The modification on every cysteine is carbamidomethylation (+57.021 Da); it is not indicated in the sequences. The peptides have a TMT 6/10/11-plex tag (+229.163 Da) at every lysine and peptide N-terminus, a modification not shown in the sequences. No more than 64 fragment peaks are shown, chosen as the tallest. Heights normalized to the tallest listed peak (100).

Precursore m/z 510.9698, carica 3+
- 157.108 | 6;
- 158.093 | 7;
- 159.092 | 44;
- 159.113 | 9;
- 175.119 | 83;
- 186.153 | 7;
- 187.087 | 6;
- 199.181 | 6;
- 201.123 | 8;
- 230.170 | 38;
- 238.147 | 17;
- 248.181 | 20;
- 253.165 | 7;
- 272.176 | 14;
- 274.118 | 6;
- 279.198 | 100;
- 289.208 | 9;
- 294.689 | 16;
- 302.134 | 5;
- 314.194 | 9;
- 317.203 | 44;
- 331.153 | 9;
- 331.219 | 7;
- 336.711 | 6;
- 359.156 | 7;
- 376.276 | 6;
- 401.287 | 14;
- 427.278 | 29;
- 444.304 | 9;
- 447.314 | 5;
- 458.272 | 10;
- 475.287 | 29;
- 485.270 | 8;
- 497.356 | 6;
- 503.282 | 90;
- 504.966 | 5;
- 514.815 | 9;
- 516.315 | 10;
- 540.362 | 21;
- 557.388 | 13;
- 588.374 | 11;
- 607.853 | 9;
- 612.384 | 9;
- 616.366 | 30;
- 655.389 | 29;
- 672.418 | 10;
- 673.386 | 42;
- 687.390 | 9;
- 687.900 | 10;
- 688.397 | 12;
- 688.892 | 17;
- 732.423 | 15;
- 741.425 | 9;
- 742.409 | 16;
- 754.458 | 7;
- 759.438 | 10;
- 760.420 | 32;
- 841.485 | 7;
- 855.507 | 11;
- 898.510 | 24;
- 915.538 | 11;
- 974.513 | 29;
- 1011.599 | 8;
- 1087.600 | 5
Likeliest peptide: SWIGSVDILRR [very strong]
Precursor mass error: -0.3 ppm
Intensity explained: 75%
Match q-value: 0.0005
Protein match: Protein-glutamine gamma-glutamyltransferase 2 (TGM2, P21980)
Species: Homo sapiens
Neutral mass: 1529.888 Da
Peptide ends: one end was not made by the enzyme
Interpreted peaks:
- 157.108 | 6 y1-18;
- 158.093 | 7 y1-17;
- 159.092 | 44 imm. W;
- 159.113 | 9 none;
- 175.119 | 83 y1;
- 186.153 | 7 none;
- 187.087 | 6 none;
- 199.181 | 6 none;
- 201.123 | 8 none;
- 230.170 | 38 cleaved tag;
- 238.147 | 17 none;
- 248.181 | 20 none;
- 253.165 | 7 none;
- 272.176 | 14 none;
- 274.118 | 6 none;
- 279.198 | 100 y4^2;
- 289.208 | 9 a1;
- 294.689 | 16 none;
- 302.134 | 5 internal-SVD;
- 314.194 | 9 y2-17;
- 317.203 | 44 b1;
- 331.153 | 9 none;
- 331.219 | 7 y2;
- 336.711 | 6 y5^2;
- 359.156 | 7 internal-GSVD;
- 376.276 | 6 none;
- 401.287 | 14 none;
- 427.278 | 29 y3-17;
- 444.304 | 9 y3;
- 447.314 | 5 none;
- 458.272 | 10 y8^2;
- 475.287 | 29 a2;
- 485.270 | 8 b2-18;
- 497.356 | 6 none;
- 503.282 | 90 b2;
- 504.966 | 5 precursor-18^3;
- 514.815 | 9 y9^2;
- 516.315 | 10 none;
- 540.362 | 21 y4-17;
- 557.388 | 13 y4;
- 588.374 | 11 a3;
- 607.853 | 9 y10^2;
- 612.384 | 9 none;
- 616.366 | 30 b3;
- 655.389 | 29 none;
- 672.418 | 10 y5;
- 673.386 | 42 b4;
- 687.390 | 9 none;
- 687.900 | 10 none;
- 688.397 | 12 none;
- 688.892 | 17 none;
- 732.423 | 15 a5;
- 741.425 | 9 none;
- 742.409 | 16 b5-18;
- 754.458 | 7 y6-17;
- 759.438 | 10 none;
- 760.420 | 32 b5;
- 841.485 | 7 b6-18;
- 855.507 | 11 none;
- 898.510 | 24 y8-17;
- 915.538 | 11 y8;
- 974.513 | 29 b7;
- 1011.599 | 8 y9-17;
- 1087.600 | 5 b8

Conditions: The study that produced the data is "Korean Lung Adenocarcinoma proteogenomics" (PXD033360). The origin of the sample is Homo sapiens. Recorded for this sample: material: lung tissue; clinical group: never-smoker lung adenocarcinoma without EGFR or ALK alteration; extract: tryptic peptides, high-pH reversed-phase fraction, global proteome; fraction: 22. Protein cleavage by trypsin. These are HCD spectra acquired on Q Exactive.